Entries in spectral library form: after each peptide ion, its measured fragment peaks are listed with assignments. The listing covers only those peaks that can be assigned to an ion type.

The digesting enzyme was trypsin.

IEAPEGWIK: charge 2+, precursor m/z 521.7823
84.045 (3) [Imm-E-H2O]
84.081 (7) [Imm-K-NH3]
86.097 (100) [Imm-L/I]
102.055 (5) [Imm-E]
129.102 (19) [y1-H2O]
130.086 (4) [y1-NH3]
141.102 (1) [int. AP-CO]
147.113 (8) [y1]
159.091 (2) [Imm-W]
169.097 (1) [int. AP]
199.109 (5) [int. PE-CO]
215.139 (37) [a2]
225.123 (1) [b2-H2O]
227.103 (6) [int. PE]
243.134 (46) [b2]
260.197 (3) [y2]
284.124 (1) [int. PEG]
314.171 (7) [b3]
365.199 (18) [y6++]
400.718 (3) [y7++]
446.274 (1) [y3]
470.205 (5) [int. PEGW]
503.298 (8) [y4]
583.287 (3) [int. PEGWI]
632.339 (3) [y5]
729.392 (26) [y6]
782.420 (1) [y7-H2O]
800.429 (32) [y7]
911.457 (4) [y8-H2O]
929.466 (8) [y8]
ID confidence: high

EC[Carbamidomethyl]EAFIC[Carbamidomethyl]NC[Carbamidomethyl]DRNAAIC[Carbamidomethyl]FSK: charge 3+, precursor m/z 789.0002
173.092 (5) [int. EA-CO]
201.087 (7) [int. EA]
216.134 (6) [y2-H2O]
219.113 (5) [int. AF]
234.145 (24) [y2]
262.085 (11) [a2]
272.069 (83) [b2-H2O]
274.121 (5) [int. IC[Carbamidomethyl]]
290.080 (33) [b2]
348.155 (9) [int. EAF]
361.114 (9) [int. C[Carbamidomethyl]EA]
381.212 (18) [y3]
401.112 (71) [b3-H2O]
419.123 (11) [b3]
472.149 (69) [b4-H2O]
490.161 (6) [b4]
533.775 (4) [y9++]
541.243 (44) [y4]
619.211 (13) [b5-H2O]
654.328 (12) [y5]
671.304 (7) [y11++]
725.361 (8) [y6]
728.325 (25) [y12++]
799.828 (12) [y13-NH3++]
808.341 (98) [y13++]
855.873 (3) [y14-H2O++]
856.376 (9) [y14-NH3++]
864.883 (100) [y14++]
938.418 (92) [y15++]
965.420 (8) [y16-NH3++]
973.937 (60) [y16++]
1029.445 (6) [y17-H2O++]
1029.951 (9) [y17-NH3++]
1038.456 (51) [y17++]
1066.538 (8) [y9]
ID confidence: high

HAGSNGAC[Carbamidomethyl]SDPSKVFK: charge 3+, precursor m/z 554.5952
120.081 (18) [Imm-F]
129.066 (5) [int. AG]
129.102 (98) [y1-H2O]
130.086 (31) [y1-NH3]
133.043 (64) [Imm-C(cam)]
147.113 (51) [y1]
181.108 (7) [a2]
209.103 (31) [b2]
216.132 (6) [int. SK]
225.097 (6) [b5-H2O++]
232.074 (4) [int. AC[Carbamidomethyl]]
234.104 (8) [b5++]
262.614 (17) [b6++]
294.181 (21) [y2]
295.179 (4) [int. PSK-H2O]
298.133 (17) [b7++]
313.187 (24) [int. PSK]
344.215 (5) [y6-H2O++]
345.086 (7) [int. C[Carbamidomethyl]SD-H2O]
353.217 (43) [y6++]
363.096 (12) [int. C[Carbamidomethyl]SD]
393.249 (6) [y3]
412.256 (28) [int. PSKV]
467.197 (8) [b5]
506.212 (13) [b6-H2O]
524.221 (89) [b6]
534.265 (8) [y9++]
548.583 (4) [precursor-H2O+++]
567.262 (22) [a7]
577.245 (11) [b7-H2O]
578.237 (14) [b7-NH3]
595.259 (82) [b7]
608.372 (5) [y5]
684.796 (4) [b14++]
687.421 (5) [y6-H2O]
705.431 (100) [y6]
727.337 (13) [y14++]
755.292 (5) [b8]
762.855 (5) [y15++]
820.455 (12) [y7]
907.486 (35) [y8]
957.351 (23) [b10]
1067.522 (31) [y9]
ID confidence: high